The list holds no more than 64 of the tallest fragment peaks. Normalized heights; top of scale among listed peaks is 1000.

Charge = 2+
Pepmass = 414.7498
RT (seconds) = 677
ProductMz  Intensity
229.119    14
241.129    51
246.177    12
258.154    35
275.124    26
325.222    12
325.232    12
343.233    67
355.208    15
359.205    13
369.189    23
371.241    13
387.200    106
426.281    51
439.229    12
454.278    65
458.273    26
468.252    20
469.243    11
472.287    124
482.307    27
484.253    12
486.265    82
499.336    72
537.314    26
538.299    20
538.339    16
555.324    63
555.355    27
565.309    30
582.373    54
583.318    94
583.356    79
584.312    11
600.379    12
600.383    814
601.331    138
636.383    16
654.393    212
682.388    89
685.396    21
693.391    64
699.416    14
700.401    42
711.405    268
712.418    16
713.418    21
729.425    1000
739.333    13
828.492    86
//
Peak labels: [(729.425, "y6"), (600.383, "y5"), (711.405, "y6-H2O"), (654.393, "a6"), (387.200, "int. ETR"), (583.318, "b5"), (682.388, "b6"), (828.492, "parent"), (486.265, "b4"), (583.356, "y5-NH3"), (499.336, "y4"), (343.233, "y3"), (454.278, "int. TRPV"), (555.324, "a5"), (582.373, "y5-H2O"), (258.154, "int. TR"), (565.309, "b5-H2O"), (482.307, "y4-NH3"), (458.273, "a4"), (369.189, "int. ETR-H2O"), (468.252, "b4-H2O"), (355.208, "int. TRP"), (229.119, "b2"), (246.177, "y2"), (484.253, "int. ETRP"), (325.222, "y3-H2O"), (469.243, "b4-NH3")]
Proposed peptides:
1) VETRPVK (firm)
Molecular formula: C36H65N11O11
Calculated mass: 827.4865 Da
Precursor mass error: -1.8 ppm
Explained intensity: 82%
Bonds covered: 6 of 6
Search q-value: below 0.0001
Precursor neutral mass: 827.485 Da
Residues whose order the peaks leave open: none

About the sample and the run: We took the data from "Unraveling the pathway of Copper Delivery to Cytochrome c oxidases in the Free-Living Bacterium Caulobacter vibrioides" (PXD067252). The sample was taken from Caulobacter vibrioides NA1000. Sample conditions: strain: NA1000; material: whole cells. Enzyme used for proteolysis: trypsin. Recorded on timsTOF Pro.